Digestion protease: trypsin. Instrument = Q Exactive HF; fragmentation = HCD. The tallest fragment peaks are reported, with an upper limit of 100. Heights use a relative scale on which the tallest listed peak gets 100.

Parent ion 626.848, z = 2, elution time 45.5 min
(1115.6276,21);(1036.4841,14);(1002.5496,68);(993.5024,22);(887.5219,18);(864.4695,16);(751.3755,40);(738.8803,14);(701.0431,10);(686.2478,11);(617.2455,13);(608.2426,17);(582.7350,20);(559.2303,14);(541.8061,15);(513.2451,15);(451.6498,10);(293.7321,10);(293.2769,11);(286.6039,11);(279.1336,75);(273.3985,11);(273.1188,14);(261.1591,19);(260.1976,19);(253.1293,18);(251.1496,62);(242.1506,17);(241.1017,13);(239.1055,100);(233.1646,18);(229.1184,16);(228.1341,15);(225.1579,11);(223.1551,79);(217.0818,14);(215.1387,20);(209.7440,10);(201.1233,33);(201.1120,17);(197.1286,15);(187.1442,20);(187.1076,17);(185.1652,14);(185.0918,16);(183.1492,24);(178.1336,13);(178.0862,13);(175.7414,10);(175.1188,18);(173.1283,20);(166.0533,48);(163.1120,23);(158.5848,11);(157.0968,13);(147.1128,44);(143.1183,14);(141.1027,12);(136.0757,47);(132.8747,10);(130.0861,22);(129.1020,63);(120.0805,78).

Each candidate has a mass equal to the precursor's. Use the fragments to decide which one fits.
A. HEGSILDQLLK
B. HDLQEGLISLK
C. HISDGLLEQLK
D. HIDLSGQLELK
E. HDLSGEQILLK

Which one? D, HIDLSGQLELK.

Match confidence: near certain
Interpreted peaks: 129.1020 (y1-H2O), 130.0861 (y1-NH3), 147.1128 (y1), 223.1551 (a2), 251.1496 (b2), 260.1976 (y2), 273.1188 (int. SGQ), 751.3755 (b7), 887.5219 (y8), 993.5024 (b9), 1002.5496 (y9), 1115.6276 (y10)